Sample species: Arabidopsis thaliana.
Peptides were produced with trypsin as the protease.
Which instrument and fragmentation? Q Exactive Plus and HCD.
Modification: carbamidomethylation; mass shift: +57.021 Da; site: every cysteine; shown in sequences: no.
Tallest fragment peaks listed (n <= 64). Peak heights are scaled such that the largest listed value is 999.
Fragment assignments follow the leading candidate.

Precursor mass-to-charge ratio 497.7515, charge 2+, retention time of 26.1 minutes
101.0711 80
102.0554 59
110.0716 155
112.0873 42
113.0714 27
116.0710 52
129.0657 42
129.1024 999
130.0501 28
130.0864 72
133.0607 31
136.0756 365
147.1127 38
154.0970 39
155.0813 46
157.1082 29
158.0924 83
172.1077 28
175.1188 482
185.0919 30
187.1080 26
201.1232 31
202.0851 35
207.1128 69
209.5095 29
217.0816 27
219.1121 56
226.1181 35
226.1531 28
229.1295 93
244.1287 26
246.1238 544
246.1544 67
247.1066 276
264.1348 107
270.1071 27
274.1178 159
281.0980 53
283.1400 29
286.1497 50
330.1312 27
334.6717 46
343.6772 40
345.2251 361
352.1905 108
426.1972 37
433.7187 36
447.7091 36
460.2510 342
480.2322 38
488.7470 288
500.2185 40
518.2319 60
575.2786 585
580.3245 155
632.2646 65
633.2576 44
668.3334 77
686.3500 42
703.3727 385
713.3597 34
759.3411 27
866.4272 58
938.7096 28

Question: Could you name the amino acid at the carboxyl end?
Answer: Residue: arginine (R).

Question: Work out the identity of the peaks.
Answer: [(575.2786, "y5"), (175.1188, "y1"), (703.3727, "y6"), (136.0756, "Y immonium"), (345.2251, "y3"), (460.2510, "y4"), (488.7470, "precursor-H2O++"), (274.1178, "b2-H2O"), (352.1905, "y6++"), (264.1348, "a2"), (229.1295, "y2-NH3"), (158.0924, "y1-NH3"), (101.0711, "a1"), (246.1544, "y2"), (632.2646, "b5-H2O"), (866.4272, "y7"), (633.2576, "b5-NH3"), (686.3500, "y6-NH3"), (112.0873, "R-NH3 immonium"), (343.6772, "y6-NH3++"), (433.7187, "y7++"), (157.1082, "y1-H2O"), (330.1312, "int DDV"), (244.1287, "int KD")]

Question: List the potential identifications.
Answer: QYKDDVAR
Confidence: 99%
Runners-up: none

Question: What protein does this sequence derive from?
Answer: (thale cress) hypothetical protein (AXX17_At1g03340, A0A178WEF3), residues 89 to 96.